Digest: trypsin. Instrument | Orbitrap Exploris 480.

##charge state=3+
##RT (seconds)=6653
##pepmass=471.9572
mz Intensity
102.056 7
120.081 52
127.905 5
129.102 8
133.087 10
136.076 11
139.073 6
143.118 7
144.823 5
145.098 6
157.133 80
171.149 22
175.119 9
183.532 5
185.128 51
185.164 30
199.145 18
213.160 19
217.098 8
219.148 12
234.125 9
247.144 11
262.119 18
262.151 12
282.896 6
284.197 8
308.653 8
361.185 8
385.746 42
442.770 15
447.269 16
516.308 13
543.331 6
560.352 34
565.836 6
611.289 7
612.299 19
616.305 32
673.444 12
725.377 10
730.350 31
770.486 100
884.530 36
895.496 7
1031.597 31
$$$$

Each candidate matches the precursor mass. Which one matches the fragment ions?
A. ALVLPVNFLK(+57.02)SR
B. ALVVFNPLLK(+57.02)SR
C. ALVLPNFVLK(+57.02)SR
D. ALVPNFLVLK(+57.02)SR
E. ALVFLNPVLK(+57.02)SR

B, ALVVFNPLLK(+57.02)SR. The counts of b and y ions that match are 7 for A, 14 for B, 7 for C, 7 for D and 7 for E.

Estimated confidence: 90%
Peak assignments: 120.081 [imm(F)] | 157.133 [a2] | 171.149 [internal-VV-CO] | 175.119 [y1] | 185.128 [b2] | 185.164 [internal-LV-CO] | 199.145 [internal-VV] | 213.160 [internal-LV] | 219.148 [internal-VF-CO] | 234.125 [internal-FN-CO] | 247.144 [internal-VF] | 262.119 [internal-FN] | 262.151 [y2] | 284.197 [b3] | 361.185 [internal-VFN] | 385.746 [y6(2+)] | 442.770 [y7(2+)] | 447.269 [y3] | 516.308 [y8(2+)] | 543.331 [y4-NH3] | 560.352 [y4] | 565.836 [y9(2+)] | 673.444 [y5] | 770.486 [y6] | 884.530 [y7] | 1031.597 [y8]